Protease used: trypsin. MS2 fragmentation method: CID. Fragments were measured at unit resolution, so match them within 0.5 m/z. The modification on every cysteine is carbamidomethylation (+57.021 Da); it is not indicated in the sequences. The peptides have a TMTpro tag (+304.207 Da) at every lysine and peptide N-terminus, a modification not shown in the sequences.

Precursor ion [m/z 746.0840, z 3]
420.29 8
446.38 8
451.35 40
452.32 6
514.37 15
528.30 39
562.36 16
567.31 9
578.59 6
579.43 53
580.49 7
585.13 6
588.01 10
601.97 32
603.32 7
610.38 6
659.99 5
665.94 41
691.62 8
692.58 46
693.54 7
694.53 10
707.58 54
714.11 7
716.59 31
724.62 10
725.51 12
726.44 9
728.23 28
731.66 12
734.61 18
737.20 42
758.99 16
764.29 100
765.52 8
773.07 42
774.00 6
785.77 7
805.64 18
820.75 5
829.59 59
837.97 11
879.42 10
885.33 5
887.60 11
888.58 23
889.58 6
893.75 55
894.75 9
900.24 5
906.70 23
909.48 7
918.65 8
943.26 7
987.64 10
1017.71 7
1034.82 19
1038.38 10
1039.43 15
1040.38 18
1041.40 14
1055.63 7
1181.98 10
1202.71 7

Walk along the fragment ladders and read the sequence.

Precursor (3+) at m/z 746.0840: neutral mass 2235.230 Da.

In the y series, reading runs from the C-terminus and begins at water plus a proton (19.018):
y1 451.35: +432.33 = K(+304.21)
y2 579.43: +128.08 = Q
y3 692.58: +113.15 = L/I
y4 805.64: +113.06 = L/I
y5 906.70: +101.06 = T
y6 1034.82: +128.12 = Q
Step from the final y ion to the whole peptide (MH+): 1201.42 = an open gap

The b-ion series, read from the N-terminus, with a start of 1.007 (one proton):
b1 420.29: +419.28 = D with the terminal +304.21
b(n) 918.65: +498.36 = an open gap
b(n) 1055.63: +136.98 = H
b(n) 1202.71: +147.08 = F

Combined: D[498.36]HFQTLLQK. These steps give only the mass of each gap. L is written for L/I.

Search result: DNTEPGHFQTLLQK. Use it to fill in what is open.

498.36 = NTEPG (calculated 498.207)
Whole peptide: calculated 2235.214 Da, measured 2235.230.

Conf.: 0.99
Annotated peaks:
mz,ion
451.35,y(1) +K
579.43,y(2) +Q
692.58,y(3) +L
805.64,y(4) +L
906.70,y(5) +T
1034.82,y(6) +Q
659.99,y(8)(2+) +HF
737.20,y(10)(2+) +PG
420.29,b(1) +D
918.65,b(6)
1055.63,b(7) +H
528.30,b(7)(2+)
1202.71,b(8) +F
601.97,b(8)(2+)
665.94,b(9)(2+) +Q
716.59,b(10)(2+) +T
773.07,b(11)(2+) +L
829.59,b(12)(2+) +L
893.75,b(13)(2+) +Q
888.58,y(5)-H2O
1017.71,y(6)-NH3
728.23,y(10)-H2O(2+)
900.24,y(13)-H2O(2+)
707.58,b(10)-H2O(2+)
452.32,y(1) 13C
580.49,y(2) 13C
693.54,y(3) 13C
889.58,y(5)-H2O 13C